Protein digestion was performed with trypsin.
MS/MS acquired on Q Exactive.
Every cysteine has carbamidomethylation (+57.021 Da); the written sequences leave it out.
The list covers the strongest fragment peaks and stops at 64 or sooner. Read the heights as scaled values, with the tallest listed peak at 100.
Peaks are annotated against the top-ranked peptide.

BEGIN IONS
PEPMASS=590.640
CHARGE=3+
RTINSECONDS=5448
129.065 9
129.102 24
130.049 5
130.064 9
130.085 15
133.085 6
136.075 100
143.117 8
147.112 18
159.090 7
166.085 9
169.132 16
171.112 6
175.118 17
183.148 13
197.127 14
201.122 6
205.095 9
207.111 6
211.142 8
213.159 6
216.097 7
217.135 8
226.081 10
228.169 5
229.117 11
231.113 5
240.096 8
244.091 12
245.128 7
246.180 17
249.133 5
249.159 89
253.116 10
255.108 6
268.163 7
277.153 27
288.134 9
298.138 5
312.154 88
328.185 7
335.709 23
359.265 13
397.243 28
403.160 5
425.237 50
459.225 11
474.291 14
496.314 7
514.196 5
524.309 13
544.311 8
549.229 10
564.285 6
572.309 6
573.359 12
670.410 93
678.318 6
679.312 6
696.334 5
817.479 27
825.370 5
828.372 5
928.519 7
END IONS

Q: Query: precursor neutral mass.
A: From (m/z − 1.00728) × 3 we get 1768.898 Da.

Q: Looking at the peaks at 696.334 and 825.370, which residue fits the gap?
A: Subtraction gives 129.036, which matches the residue mass of glutamate (E) (129.043).

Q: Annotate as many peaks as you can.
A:
y1 +K: 147.112
y2 +V: 246.180
y3 +I: 359.265
y4 +D: 474.291
y5 +V: 573.359
y6 +P: 670.410
y6^2: 335.709
y7 +F: 817.479
b2 +YL: 277.153
b6: 696.334
b7 +E: 825.370
y1-H2O: 129.102
y1-NH3: 130.085
y2-H2O: 228.169
y8-NH3: 928.519
b5-H2O: 564.285
b6-H2O: 678.318
b6-NH3: 679.312
a2: 249.159
internal PV-CO: 169.132
internal PV: 197.127
internal DI-CO: 201.122
internal FG: 205.095
internal IV: 213.159
internal TN: 216.097
internal FP-CO: 217.135
internal NE-H2O: 226.081
internal DI: 229.117
internal NE: 244.091
internal FP: 245.128
internal PVD: 312.154
internal VDI: 328.185
internal PVDI: 425.237
internal FPVD: 459.225
internal PVDIV: 524.309
Y immonium: 136.075

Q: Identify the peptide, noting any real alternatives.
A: YLFGTNEQFPVDIVK
P(correct): 99%

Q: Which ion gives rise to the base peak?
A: m/z: 136.075 | Ion: Y immonium | Description: the immonium ion of tyrosine

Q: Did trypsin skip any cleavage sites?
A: None.

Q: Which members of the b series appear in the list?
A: b2, b6 and b7.